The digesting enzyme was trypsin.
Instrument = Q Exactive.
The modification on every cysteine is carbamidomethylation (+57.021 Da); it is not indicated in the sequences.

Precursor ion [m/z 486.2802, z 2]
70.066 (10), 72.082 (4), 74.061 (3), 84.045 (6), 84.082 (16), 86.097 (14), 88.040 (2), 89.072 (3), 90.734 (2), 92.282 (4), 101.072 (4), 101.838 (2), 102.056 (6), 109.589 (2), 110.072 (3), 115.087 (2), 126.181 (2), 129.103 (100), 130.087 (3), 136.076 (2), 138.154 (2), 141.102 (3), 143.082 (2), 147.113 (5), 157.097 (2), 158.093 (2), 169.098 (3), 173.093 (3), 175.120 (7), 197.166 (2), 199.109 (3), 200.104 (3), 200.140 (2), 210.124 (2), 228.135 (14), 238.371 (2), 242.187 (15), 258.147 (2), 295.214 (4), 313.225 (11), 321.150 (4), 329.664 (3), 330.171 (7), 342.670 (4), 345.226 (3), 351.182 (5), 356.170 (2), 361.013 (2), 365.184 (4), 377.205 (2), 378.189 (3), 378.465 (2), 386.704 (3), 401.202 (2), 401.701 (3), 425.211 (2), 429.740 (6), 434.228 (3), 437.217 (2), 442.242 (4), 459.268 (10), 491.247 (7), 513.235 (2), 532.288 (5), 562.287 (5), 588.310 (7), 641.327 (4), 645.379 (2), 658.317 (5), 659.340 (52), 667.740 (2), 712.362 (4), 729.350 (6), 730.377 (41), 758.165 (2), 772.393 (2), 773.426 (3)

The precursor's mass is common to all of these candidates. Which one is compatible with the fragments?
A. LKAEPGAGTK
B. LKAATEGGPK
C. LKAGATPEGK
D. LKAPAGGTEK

D, peptide LKAPAGGTEK. Count the b and y ions that match: 7 for A, 8 for B, 7 for C and 11 for D.

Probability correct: 0.99
Peak identities: 129.103 is y1-H2O; 659.340 is y7; 730.377 is y8; 84.082 is Imm-K-NH3; 242.187 is b2; 86.097 is Imm-L/I; 313.225 is b3; 70.066 is Imm-P; 491.247 is y5; 330.171 is y7++; 84.045 is Imm-E-H2O; 429.740 is y9++; 102.056 is Imm-E; 562.287 is y6; 147.113 is y1; 712.362 is y8-H2O; 641.327 is y7-H2O; 295.214 is b3-H2O; 130.087 is y1-NH3; 74.061 is Imm-T; 434.228 is y4; 513.235 is internal PAGGTE; 377.205 is y3; 258.147 is y2-H2O
Looks chimeric with: KREEDAAAENAVR, 3+, precursor 486.92. Ions: 175.120 is y1; 345.226 is y3; 459.268 is y4; 588.310 is y5; 658.317 is b5